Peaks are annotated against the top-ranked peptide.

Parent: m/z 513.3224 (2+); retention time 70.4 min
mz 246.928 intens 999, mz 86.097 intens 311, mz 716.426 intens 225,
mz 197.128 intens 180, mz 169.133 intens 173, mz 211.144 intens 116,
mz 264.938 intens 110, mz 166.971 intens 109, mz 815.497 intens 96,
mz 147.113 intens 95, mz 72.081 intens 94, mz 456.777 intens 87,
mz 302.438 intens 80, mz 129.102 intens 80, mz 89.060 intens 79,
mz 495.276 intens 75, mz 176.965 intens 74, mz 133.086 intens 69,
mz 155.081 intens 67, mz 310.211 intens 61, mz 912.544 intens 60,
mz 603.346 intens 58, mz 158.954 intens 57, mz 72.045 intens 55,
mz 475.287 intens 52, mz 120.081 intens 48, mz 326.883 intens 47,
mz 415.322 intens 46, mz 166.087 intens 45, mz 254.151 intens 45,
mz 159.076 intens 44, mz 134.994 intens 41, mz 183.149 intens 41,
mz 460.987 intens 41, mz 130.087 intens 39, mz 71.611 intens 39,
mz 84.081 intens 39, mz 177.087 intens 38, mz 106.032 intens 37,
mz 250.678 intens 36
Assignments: 147.113 -> y1 +K, 475.287 -> y5, 603.346 -> y6 +Q, 716.426 -> y7 +I, 815.497 -> y8 +V, 912.544 -> y9 +P, 456.777 -> y9++, 211.144 -> b2 +IP, 310.211 -> b3 +V, 129.102 -> y1-H2O, 130.087 -> y1-NH3, 183.149 -> a2, 72.081 -> Imm-V, 84.081 -> Imm-K-NH3, 86.097 -> Imm-L/I
Candidate sequences:
#1 IPVIQGSALK (confidence 99%)
Calculated monoisotopic mass: 1024.6281 Da | Intensity explained: 36% | Bond coverage: 6 of 9 | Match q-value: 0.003 | Precursor neutral mass: 1024.630 Da | Specificity: one end was not made by the enzyme

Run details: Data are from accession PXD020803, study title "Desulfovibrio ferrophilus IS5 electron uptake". The biological source of the sample is Desulfovibrio ferrophilus. Experimental condition: strain: IS5; material: whole cells. Protein cleavage by trypsin. Instrument of acquisition: Q Exactive HF.